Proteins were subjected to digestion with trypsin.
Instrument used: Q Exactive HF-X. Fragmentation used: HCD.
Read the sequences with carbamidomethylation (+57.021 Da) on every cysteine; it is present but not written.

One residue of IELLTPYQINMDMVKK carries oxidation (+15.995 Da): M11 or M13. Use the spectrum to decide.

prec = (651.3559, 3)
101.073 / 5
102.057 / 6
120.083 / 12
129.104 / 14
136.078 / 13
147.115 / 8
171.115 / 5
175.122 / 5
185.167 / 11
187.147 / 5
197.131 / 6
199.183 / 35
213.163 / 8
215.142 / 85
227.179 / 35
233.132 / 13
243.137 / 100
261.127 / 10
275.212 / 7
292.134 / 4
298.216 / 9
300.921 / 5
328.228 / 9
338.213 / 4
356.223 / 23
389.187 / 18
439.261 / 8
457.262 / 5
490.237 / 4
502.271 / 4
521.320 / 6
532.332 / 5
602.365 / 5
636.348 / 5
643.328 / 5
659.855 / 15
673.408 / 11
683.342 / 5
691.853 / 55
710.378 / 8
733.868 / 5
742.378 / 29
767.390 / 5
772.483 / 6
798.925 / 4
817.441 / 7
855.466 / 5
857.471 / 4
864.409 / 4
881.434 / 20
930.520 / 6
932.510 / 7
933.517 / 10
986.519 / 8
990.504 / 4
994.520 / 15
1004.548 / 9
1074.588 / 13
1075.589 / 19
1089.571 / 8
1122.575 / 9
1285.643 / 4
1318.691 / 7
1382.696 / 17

The modification is placed on M13, which gives IELLTPYQINMDM[+15.9949]VKK. y4+ at 521.320 and y5+ at 636.348: consistent with M13, not with M11.

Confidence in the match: firm, 99%
Identified fragments: imm. Q = 101.073, imm. E = 102.057, y1-H2O+ = 129.104, imm. Y = 136.078, y1+ = 147.115, a2+ = 215.142, internal PY-CO = 233.132, b2+ = 243.137, internal PY = 261.127, y2+ = 275.212, internal YQ = 292.134, a3+ = 328.228, b3-H2O+ = 338.213, b3+ = 356.223, internal PYQ = 389.187, internal TPYQ = 490.237, internal PYQI = 502.271, y4+ = 521.320, y5+ = 636.348, y10++ = 643.328, y11-CH4SO++ = 659.855, y11-NH3++ = 683.342, y11++ = 691.853, y12-CH4SO++ = 710.378, y12-NH3++ = 733.868, y12++ = 742.378, y6+ = 767.390, y13++ = 798.925, y7-CH4SO+ = 817.441, y14++ = 855.466, y7-NH3+ = 864.409, y7+ = 881.434, y8-CH4SO+ = 930.520, y8+ = 994.520, y9+ = 1122.575, y10+ = 1285.643, y11+ = 1382.696
Probable co-eluting peptide: IIAACVASNILR (2+, m/z 650.88): y1+ = 175.122, b2+ = 227.179, b3+ = 298.216, y6+ = 673.408, y7+ = 772.483, y8+ = 932.510, y10+ = 1074.588